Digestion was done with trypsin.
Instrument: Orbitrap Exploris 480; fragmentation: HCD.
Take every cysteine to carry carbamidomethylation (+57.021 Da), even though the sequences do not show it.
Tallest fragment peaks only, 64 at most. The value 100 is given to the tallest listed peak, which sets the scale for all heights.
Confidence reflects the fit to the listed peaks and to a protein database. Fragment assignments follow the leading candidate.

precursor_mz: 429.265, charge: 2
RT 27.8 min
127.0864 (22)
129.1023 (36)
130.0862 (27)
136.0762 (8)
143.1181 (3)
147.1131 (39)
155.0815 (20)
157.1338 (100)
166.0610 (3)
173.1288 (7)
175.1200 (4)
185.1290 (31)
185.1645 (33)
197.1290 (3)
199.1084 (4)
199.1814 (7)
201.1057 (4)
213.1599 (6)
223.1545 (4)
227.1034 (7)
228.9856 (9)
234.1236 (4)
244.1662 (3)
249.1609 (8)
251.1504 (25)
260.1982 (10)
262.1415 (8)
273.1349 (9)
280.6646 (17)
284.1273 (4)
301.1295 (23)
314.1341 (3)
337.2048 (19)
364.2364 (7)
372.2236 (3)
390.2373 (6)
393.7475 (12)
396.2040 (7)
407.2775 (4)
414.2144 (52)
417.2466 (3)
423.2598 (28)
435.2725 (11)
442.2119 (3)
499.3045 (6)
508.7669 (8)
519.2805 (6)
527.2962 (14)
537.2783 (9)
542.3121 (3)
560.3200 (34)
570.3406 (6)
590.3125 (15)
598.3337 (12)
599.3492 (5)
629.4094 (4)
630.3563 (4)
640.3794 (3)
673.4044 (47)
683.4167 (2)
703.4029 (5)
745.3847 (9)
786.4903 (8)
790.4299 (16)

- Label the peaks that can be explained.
  y1 (147.1131), y2 (260.1982), y3 (423.2598), y4 (560.3200), y4++ (280.6646), y5 (673.4044), y5++ (337.2048), y6 (786.4903), y6++ (393.7475), b2 (185.1290), b4 (435.2725), b5 (598.3337), y1-H2O (129.1023), y1-NH3 (130.0862), y4-H2O (542.3121), a2 (157.1338), a4 (407.2775), a5 (570.3406), int(LH-CO) (223.1545), int(LH) (251.1504), int(HY-CO) (273.1349), int(HY) (301.1295), int(LLH) (364.2364), int(LHY) (414.2144), int(LLHY) (527.2962), Imm-Y (136.0762)

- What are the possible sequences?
    ALLHYIK, 99%
Apparently also in the isolation window: LVGPESLAEKDK, 3+, precursor 429.24. Ions: b2 (213.1599), y2 (262.1415), y3 (390.2373), y4 (519.2805), y5 (590.3125), y6 (703.4029), y7 (790.4299)